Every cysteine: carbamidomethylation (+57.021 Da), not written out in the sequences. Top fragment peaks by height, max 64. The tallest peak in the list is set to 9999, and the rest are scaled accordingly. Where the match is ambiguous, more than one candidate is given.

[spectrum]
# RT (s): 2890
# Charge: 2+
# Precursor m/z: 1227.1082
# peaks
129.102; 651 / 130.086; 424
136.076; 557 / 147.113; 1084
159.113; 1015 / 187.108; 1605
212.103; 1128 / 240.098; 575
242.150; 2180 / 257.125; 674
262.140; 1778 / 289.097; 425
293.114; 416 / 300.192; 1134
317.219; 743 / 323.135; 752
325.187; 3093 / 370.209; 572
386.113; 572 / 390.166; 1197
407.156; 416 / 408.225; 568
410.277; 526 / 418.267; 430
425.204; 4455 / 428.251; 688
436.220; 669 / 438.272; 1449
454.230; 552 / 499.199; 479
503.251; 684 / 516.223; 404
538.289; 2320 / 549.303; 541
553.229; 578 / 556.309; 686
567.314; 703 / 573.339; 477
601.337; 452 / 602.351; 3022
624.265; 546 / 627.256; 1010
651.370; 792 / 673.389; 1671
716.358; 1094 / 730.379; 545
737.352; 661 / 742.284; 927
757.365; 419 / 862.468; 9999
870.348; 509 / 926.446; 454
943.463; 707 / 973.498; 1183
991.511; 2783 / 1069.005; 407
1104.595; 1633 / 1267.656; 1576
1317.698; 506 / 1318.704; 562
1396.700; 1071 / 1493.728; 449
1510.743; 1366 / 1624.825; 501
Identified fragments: y1+ (147.11) | y2+ (262.14) | y3+ (425.20) | y4+ (538.29) | y5+ (651.37) | y7+ (862.47) | y8+ (991.51) | y9+ (1104.60) | y10+ (1267.66) | y11+ (1396.70) | y12+ (1510.74) | b2+ (187.11) | b3+ (300.19) | b4+ (428.25) | b5+ (556.31) | b8+ (943.46) | y1-H2O+ (129.10) | y1-NH3+ (130.09) | y8-H2O+ (973.50) | y12-NH3+ (1493.73) | y17-NH3++ (1069.01) | b8-NH3+ (926.45) | a2+ (159.11) | int(PN) (212.10) | int(LQ) (242.15) | int(QQ) (257.13) | int(QC) (289.10) | int(EY) (293.11) | int(PNL) (325.19) | int(LQQ) (370.21) | int(NEY) (407.16) | int(PNLI) (438.27) | int(IEPN) (454.23) | int(YIEP) (503.25) | int(QCNL) (516.22) | int(PNLIY) (601.34) | int(PNLIYD) (716.36) | immonium Y (136.08)
Ranked matches:
1) SVLQQCNLNEYIEPNLIYDK 0.99
Molecular formula: C108H169N27O36S | Calculated mass: 2452.1944 Da | Error: +3.0 ppm | Share of listed intensity explained: 73% | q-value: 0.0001 | Order taken from the database: S1-V2, C6-L8, P14-N15

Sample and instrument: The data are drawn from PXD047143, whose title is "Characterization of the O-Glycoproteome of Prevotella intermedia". Organism: Prevotella intermedia ATCC 25611 = DSM 20706. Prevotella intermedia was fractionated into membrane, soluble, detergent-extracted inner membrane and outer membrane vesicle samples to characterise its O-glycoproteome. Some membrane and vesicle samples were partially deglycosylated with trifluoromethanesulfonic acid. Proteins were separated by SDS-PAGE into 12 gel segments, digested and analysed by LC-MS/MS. Recorded for this sample: strain: ATCC 25611. Protein digestion was performed with trypsin. The experiment used Orbitrap Fusion Lumos as its mass spectrometer.